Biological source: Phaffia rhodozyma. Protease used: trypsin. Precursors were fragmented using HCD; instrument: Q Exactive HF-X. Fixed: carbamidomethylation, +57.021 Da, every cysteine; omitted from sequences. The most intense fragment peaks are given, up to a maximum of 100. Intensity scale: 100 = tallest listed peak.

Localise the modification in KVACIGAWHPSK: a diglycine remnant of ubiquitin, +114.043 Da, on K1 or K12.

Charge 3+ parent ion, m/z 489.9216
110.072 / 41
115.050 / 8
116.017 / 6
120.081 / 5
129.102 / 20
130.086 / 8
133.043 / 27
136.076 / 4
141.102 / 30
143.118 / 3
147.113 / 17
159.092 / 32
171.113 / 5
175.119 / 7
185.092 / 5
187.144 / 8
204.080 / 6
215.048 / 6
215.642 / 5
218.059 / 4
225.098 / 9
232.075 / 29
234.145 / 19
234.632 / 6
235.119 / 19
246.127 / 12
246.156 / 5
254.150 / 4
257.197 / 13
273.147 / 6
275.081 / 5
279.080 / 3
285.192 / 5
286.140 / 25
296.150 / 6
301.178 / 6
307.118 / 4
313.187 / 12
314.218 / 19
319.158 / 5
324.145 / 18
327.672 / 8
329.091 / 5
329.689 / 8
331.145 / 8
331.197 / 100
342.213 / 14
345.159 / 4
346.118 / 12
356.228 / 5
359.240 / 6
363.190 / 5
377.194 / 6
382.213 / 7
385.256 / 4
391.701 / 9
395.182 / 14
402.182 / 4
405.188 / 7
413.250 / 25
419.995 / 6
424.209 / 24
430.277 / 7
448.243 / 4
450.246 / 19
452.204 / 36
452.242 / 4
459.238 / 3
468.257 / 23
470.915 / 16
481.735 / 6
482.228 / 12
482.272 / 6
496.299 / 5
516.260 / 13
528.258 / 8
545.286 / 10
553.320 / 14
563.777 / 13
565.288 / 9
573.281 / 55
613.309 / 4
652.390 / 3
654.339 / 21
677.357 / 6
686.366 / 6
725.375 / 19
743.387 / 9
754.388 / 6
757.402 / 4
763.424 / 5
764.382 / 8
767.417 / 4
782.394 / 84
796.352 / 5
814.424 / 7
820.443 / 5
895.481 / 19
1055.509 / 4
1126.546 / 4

Site: K1. Peptide: K(+114.04)VACIGAWHPSK. On the basis of y3 at 331.197, b4 at 573.281 and y7 at 782.394, the site that fits is K1, not K12.

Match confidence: very strong
Fragment matches: 147.113 is y1 | 234.145 is y2 | 331.197 is y3 | 468.257 is y4 | 234.632 is y4++ | 654.339 is y5 | 327.672 is y5++ | 725.375 is y6 | 363.190 is y6++ | 782.394 is y7 | 391.701 is y7++ | 895.481 is y8 | 448.243 is y8++ | 1055.509 is y9 | 528.258 is y9++ | 1126.546 is y10 | 563.777 is y10++ | 613.309 is y11++ | 342.213 is b2 | 413.250 is b3 | 573.281 is b4 | 686.366 is b5 | 743.387 is b6 | 814.424 is b7 | 129.102 is y1-H2O | 130.086 is y1-NH3 | 313.187 is y3-H2O | 450.246 is y4-H2O | 319.158 is y5-NH3++ | 764.382 is y7-H2O | 314.218 is a2 | 385.256 is a3 | 545.286 is a4 | 143.118 is internal-VA-CO | 171.113 is internal-VA | 185.092 is internal-PS | 204.080 is internal-AC-CO | 232.075 is internal-AC | 235.119 is internal-HP | 296.150 is internal-WH-CO | 324.145 is internal-WH | 331.145 is internal-VAC | 345.159 is internal-ACI | 395.182 is internal-AWH | 402.182 is internal-ACIG | 452.204 is internal-GAWH | 110.072 is imm. H | 133.043 is imm. C(cam) | 159.092 is imm. W